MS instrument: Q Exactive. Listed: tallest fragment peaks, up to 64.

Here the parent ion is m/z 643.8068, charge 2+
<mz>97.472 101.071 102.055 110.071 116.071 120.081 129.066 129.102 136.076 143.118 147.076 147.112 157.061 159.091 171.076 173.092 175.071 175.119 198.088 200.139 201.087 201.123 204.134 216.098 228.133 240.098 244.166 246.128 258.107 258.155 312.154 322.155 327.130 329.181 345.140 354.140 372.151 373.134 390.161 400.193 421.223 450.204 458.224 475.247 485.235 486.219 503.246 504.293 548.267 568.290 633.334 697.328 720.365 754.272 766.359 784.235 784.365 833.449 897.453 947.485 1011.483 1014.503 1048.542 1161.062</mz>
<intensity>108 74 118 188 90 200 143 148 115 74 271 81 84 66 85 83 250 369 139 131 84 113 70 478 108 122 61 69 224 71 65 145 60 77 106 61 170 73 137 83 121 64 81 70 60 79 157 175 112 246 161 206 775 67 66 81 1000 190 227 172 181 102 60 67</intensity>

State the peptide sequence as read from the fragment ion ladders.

The neutral mass of the precursor (m/z 643.8068, 2+) is 1285.599 Da.

Stepping through the y ions from the C-terminus, beginning from water plus a proton (19.018):
y1 175.119: +156.101 = R
y2 322.155: +147.036 = M(+15.99)
y3 421.223: +99.068 = V
y4 568.290: +147.067 = F
y5 697.328: +129.038 = E
y6 784.365: +87.037 = S
y7 897.453: +113.088 = L/I
y8 1011.483: +114.030 = N
Remaining mass between the last y ion and MH+: 275.12 = a gap (could be F + Q, or K + M(+15.99), in either order)

b ions, from the N-terminus, starting at a proton (1.007):
b2 175.071: +174.064 = maybe S + S
b4 390.161: +215.090 = a gap (could be N + T, or Q + S, in either order)
b5 503.246: +113.085 = L/I

The complement of y 1011.483 lies 101.06 from b 175.071: T

Partial sequence: <gap 174.064>TNLSEFVM[Oxidation]R. Each L may be isoleucine.

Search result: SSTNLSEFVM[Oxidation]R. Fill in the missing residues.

SS accounts for the 174.064 gap (calc. 174.064).
Total: 1285.597 Da calculated, 1285.599 Da from the precursor.

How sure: confident
Interpreted peaks: [(102.055, "immonium E"), (120.081, "immonium F"), (147.076, "a2"), (157.061, "b2-18"), (175.071, "b2"), (175.119, "y1"), (198.088, "int TN-18"), (200.139, "int NL-28"), (201.123, "int LS"), (216.098, "int TN"), (228.133, "int NL"), (258.107, "b3-18"), (258.155, "y2-64"), (322.155, "y2"), (329.181, "int TNL"), (372.151, "b4-18"), (373.134, "b4-17"), (390.161, "b4"), (421.223, "y3"), (475.247, "a5"), (485.235, "b5-18"), (486.219, "b5-17"), (503.246, "b5"), (504.293, "y4-64"), (548.267, "y9-17^2"), (568.290, "y4"), (633.334, "y5-64"), (697.328, "y5"), (720.365, "y6-64"), (766.359, "y6-18"), (784.365, "y6"), (833.449, "y7-64"), (897.453, "y7"), (947.485, "y8-64"), (1011.483, "y8"), (1048.542, "y9-64")]